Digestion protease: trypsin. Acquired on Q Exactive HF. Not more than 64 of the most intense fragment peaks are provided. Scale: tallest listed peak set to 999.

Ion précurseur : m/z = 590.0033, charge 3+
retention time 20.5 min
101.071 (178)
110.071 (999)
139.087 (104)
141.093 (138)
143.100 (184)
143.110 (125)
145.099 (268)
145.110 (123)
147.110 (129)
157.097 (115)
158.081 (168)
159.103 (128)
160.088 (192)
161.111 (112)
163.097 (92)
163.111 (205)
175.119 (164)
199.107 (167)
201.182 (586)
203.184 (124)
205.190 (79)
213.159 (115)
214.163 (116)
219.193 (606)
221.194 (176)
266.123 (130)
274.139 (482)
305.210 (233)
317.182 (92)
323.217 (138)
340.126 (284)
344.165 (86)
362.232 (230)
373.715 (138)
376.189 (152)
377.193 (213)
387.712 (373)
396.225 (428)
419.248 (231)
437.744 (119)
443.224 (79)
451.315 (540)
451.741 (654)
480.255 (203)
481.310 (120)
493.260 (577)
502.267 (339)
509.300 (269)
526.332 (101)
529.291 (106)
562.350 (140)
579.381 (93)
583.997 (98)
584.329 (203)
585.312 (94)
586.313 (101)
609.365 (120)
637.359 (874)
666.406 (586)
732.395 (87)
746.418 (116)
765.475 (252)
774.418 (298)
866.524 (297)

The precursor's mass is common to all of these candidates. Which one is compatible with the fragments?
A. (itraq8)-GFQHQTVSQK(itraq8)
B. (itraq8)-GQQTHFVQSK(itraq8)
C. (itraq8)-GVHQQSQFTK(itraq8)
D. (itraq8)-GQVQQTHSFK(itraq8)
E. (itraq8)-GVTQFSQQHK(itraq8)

A, namely (itraq8)-GFQHQTVSQK(itraq8).

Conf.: 0.99
Fragment matches:
- 101.071: immonium Q
- 110.071: immonium H
- 266.123: internal-QH
- 305.210: intact tag
- 362.232: b1
- 387.712: b4++
- 443.224: b5-NH3++
- 451.315: y1
- 451.741: b5++
- 481.310: a2
- 493.260: b6-H2O++
- 502.267: b6++
- 509.300: b2
- 562.350: y2-NH3
- 583.997: p-H2O+++
- 584.329: p-NH3+++
- 586.313: b8-H2O++
- 609.365: a3
- 637.359: b3
- 666.406: y3
- 746.418: a4
- 765.475: y4
- 774.418: b4
- 866.524: y5